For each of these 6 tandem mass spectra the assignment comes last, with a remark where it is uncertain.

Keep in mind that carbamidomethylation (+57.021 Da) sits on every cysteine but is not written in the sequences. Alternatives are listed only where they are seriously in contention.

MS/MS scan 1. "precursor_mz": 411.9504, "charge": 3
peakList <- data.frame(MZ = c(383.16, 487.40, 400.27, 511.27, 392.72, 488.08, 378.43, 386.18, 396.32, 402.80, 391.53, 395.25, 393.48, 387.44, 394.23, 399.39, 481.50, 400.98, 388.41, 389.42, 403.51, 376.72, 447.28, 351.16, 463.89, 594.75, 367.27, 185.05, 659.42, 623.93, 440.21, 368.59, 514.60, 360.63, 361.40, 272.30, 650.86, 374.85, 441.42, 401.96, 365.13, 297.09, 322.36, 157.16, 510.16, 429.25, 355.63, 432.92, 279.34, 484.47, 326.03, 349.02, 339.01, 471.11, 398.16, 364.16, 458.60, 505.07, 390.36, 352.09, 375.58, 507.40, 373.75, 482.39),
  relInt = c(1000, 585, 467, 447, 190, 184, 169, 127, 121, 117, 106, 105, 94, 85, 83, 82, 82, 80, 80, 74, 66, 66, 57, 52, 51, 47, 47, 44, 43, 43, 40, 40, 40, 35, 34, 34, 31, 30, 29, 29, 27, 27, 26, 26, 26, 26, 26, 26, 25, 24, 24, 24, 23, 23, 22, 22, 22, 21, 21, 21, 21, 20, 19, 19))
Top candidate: no confident match
Measured neutral mass: 1232.829 Da

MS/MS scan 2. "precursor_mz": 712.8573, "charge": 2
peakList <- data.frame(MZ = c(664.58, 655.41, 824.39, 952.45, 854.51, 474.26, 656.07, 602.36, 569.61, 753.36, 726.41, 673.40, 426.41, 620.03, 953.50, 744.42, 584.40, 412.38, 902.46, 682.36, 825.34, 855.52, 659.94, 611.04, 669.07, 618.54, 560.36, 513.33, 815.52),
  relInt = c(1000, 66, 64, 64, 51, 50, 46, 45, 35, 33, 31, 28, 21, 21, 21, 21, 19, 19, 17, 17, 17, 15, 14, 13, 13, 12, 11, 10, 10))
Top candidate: unidentified
Measured neutral mass: 1423.700 Da

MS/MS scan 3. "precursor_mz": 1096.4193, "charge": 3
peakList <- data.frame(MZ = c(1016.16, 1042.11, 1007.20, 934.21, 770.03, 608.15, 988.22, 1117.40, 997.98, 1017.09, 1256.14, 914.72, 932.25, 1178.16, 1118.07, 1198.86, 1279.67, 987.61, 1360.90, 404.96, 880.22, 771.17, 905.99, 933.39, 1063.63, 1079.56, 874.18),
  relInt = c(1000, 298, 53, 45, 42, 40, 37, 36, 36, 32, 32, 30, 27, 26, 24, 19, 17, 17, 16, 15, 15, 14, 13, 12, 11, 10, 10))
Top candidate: no confident match
Measured neutral mass: 3286.236 Da

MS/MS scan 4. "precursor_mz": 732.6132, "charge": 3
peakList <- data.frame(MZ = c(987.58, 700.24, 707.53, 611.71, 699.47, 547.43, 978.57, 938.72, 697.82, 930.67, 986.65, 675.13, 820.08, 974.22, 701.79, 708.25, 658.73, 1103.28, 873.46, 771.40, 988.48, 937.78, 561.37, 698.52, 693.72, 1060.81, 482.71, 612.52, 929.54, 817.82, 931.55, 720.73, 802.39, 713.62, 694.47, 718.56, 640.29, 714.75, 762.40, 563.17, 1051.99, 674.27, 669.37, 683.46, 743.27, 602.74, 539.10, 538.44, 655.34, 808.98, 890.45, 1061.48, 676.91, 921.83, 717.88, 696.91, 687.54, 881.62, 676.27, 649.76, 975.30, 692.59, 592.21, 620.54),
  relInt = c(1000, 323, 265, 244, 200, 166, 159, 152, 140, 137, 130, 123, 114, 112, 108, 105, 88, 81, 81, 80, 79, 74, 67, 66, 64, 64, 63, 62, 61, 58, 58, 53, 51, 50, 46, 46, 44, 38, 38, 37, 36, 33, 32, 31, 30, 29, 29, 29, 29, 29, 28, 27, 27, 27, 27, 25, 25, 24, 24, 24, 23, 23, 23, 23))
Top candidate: unassigned
Measured neutral mass: 2194.818 Da

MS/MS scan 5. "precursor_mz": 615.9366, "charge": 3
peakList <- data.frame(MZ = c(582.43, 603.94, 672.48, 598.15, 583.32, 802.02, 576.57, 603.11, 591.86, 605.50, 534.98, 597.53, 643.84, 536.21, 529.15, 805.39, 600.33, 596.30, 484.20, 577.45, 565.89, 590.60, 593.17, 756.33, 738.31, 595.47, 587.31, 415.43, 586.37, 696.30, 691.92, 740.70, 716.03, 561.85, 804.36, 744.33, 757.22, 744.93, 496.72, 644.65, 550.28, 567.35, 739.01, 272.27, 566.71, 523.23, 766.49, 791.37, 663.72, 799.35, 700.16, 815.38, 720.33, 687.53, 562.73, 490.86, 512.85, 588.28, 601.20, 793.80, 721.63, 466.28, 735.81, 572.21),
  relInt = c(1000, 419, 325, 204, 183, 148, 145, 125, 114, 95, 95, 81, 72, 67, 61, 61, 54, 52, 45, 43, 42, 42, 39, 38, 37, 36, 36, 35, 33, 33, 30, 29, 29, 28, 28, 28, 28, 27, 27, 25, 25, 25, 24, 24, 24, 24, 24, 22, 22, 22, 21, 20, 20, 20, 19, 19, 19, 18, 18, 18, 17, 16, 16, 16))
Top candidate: no reliable match
Measured neutral mass: 1844.788 Da

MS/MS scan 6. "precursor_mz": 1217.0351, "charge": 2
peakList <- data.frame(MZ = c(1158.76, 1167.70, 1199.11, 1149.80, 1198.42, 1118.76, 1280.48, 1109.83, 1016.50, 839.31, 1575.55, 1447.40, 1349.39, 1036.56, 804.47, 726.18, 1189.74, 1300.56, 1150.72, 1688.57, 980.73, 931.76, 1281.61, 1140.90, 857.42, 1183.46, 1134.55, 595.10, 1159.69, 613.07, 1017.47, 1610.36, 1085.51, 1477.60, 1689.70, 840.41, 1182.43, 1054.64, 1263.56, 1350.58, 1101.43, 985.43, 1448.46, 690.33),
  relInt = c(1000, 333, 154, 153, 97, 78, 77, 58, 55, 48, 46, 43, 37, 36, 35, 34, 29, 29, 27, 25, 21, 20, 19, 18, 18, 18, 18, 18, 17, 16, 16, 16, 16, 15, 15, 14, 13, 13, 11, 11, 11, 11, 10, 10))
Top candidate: unknown
Measured neutral mass: 2432.056 Da

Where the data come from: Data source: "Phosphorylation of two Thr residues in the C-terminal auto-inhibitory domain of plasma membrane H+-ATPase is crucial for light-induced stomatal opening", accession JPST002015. Taxon: Arabidopsis thaliana. The study asks how blue light activates the plasma membrane H+-ATPase in Arabidopsis guard cells. Guard cell protoplasts pre-illuminated with red light were given a blue light pulse and sampled before and at timepoints after the pulse for phosphoproteome analysis. Site-directed mutants of AHA1 phosphosites were used to test function. Peptides were produced with trypsin as the protease. The data come from LTQ Orbitrap. Fragment tolerance: 0.5 m/z.